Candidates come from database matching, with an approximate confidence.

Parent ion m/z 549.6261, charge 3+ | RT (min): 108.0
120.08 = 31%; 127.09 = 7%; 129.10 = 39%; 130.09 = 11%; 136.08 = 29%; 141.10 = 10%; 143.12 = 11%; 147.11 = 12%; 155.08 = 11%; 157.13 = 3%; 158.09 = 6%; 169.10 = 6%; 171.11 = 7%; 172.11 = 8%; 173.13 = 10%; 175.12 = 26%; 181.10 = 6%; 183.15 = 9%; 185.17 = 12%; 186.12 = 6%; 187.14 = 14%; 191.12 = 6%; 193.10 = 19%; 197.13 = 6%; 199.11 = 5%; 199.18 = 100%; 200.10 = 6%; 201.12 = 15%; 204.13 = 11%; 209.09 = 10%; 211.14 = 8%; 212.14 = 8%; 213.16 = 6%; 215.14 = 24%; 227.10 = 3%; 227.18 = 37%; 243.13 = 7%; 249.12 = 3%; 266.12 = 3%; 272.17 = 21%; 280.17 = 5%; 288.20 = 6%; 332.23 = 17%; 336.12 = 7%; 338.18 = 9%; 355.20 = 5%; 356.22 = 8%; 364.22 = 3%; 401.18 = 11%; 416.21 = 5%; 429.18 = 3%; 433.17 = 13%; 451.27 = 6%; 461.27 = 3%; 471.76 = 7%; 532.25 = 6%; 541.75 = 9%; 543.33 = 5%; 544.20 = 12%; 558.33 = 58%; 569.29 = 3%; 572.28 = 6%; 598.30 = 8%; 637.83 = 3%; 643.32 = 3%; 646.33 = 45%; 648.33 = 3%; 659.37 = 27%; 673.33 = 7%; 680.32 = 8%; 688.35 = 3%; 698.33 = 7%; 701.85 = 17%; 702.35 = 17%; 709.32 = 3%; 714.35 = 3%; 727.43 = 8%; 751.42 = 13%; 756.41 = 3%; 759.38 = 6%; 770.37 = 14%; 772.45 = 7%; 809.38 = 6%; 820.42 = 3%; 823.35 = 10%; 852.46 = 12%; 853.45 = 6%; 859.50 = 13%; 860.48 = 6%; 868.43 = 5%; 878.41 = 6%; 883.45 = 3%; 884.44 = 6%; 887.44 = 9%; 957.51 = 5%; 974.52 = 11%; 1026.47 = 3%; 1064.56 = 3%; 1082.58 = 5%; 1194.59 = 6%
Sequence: LIEPGYDSLTPEK[+57.0215]K
Chance of being right: 0.75
Fragment ions: 127.09 = PG-CO internal, 129.10 = y1-H2O, 130.09 = y1-NH3, 136.08 = Imm-Y, 147.11 = y1, 155.08 = PG internal, 171.11 = TP-CO internal, 173.13 = SL-CO internal, 181.10 = TP-H2O internal, 187.14 = LT-CO internal, 197.13 = LT-H2O internal, 199.11 = TP internal, 199.18 = a2, 201.12 = SL internal, 209.09 = EP-H2O internal, 215.14 = LT internal, 227.10 = EP internal, 227.18 = b2, 243.13 = IE internal, 332.23 = y2, 336.12 = GYD internal, 356.22 = b3, 461.27 = y3, 558.33 = y4, 646.33 = y11++, 659.37 = y5, 701.85 = y12-H2O++, 702.35 = y12-H2O++ iso1, 770.37 = b7-H2O, 772.45 = y6, 859.50 = y7, 974.52 = y8, 1194.59 = y10

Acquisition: Peptides were produced with trypsin as the protease. Note that the data were acquired on Q Exactive with HCD fragmentation.